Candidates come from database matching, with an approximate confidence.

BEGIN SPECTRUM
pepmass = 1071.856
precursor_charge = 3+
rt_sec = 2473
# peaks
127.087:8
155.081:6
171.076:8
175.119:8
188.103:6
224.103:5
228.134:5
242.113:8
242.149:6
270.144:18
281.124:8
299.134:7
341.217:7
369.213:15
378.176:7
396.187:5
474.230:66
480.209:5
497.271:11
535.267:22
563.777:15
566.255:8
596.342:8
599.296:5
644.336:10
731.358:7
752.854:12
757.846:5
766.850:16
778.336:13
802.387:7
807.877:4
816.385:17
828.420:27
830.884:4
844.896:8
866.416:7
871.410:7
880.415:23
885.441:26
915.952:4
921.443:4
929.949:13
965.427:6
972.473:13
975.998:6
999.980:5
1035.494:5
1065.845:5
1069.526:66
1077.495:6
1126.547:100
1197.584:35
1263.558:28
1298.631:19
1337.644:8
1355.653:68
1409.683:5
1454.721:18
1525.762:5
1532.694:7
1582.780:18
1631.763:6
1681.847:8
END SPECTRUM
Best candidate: GPSGPP[Oxidation]GPDGNKGEP[Oxidation]GVVGAVGTAGPSGPSGLP[Oxidation]GER (0.70) / another sequence or form (0.30)
Measured neutral mass: 3212.546 Da
Marked peaks: 1126.547 = y12 | 1355.653 = y15 | 474.230 = y4 | 1069.526 = y11 | 1197.584 = y13 | 1263.558 = b14 | 828.420 = y8 | 885.441 = y9 | 880.415 = b20^2 | 535.267 = y11^2 | 1298.631 = y14 | 270.144 = int P[Oxidation]GV | 1582.780 = y18 | 1454.721 = y16 | 816.385 = b18^2 | 766.850 = b17^2 | 563.777 = y12^2 | 369.213 = int P[Oxidation]GVV | 778.336 = b9 | 929.949 = b21^2 | 972.473 = y10 | 497.271 = int P[Oxidation]GVVGA | 644.336 = y6 | 242.113 = b3 | 171.076 = int P[Oxidation]G | 175.119 = y1 | 127.087 = a2 | 1681.847 = y19 | 566.255 = b7 | 1337.644 = y15-H2O | 844.896 = b19^2 | 281.124 = b4-H2O | 1532.694 = b17 | 378.176 = b5-H2O | 299.134 = b4 | 871.410 = b20-H2O^2 | 155.081 = b2 | 1631.763 = b18 | 1077.495 = b12 | 975.998 = y22^2 | 1035.494 = b24-H2O^2 | 1409.683 = y31^2 | 224.103 = b3-H2O | 228.134 = int VGA | 757.846 = b17-H2O^2 | 396.187 = b5 | 480.209 = int PP[Oxidation]GPD | 599.296 = y13^2 | 1065.845 = precursor-H2O^3 | 1525.762 = y17 | 999.980 = b23-H2O^2 | 807.877 = b18-NH3^2 | 921.443 = b21-NH3^2

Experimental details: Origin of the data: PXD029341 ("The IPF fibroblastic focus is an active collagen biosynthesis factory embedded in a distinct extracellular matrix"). The sample was prepared from Homo sapiens. Experimental condition: material: lung tissue, laser capture microdissected; clinical group: idiopathic pulmonary fibrosis. Digestion enzyme: trypsin. Instrument: Q Exactive HF, HCD.